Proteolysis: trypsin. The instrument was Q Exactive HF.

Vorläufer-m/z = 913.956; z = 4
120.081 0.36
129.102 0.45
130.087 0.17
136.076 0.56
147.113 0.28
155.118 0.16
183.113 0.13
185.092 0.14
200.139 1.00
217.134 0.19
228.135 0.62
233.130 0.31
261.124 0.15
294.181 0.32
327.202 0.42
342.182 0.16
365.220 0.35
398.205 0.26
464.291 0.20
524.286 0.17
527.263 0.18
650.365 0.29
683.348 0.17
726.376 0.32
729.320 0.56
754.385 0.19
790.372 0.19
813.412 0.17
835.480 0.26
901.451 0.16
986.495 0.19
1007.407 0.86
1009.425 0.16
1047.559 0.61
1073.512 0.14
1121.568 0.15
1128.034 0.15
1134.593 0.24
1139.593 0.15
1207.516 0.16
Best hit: NLVSPVKNAESPYPPFGGASDYDLSPDGKWVAFK, 90%
Mods: none
Formula: C169H246N40O51
Monoisotopic mass: 3651.7886 Da
Explained intensity: 70%
Cleavages seen: 11 of 33
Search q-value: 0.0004
Order taken from the database: N1-L2, S4-S11, P12-L24, P26-D27, G28-K29
Peak annotations: y1 = 147.113, y2 = 294.181, y3 = 365.220, y3++ = 183.113, y4 = 464.291, y5 = 650.365, y7 = 835.480, y9 = 1047.559, y9++ = 524.286, y10 = 1134.593, b2 = 228.135, b3 = 327.202, b11 = 1139.593, y1-H2O = 129.102, y1-NH3 = 130.087, y13-H2O++ = 754.385, a2 = 200.139, internal SP = 185.092, internal PY-CO = 233.130, internal PY = 261.124, internal PPF = 342.182, internal PDGK = 398.205, internal PPFGGA = 527.263, internal PDGKWV = 683.348, Imm-F = 120.081, Imm-Y = 136.076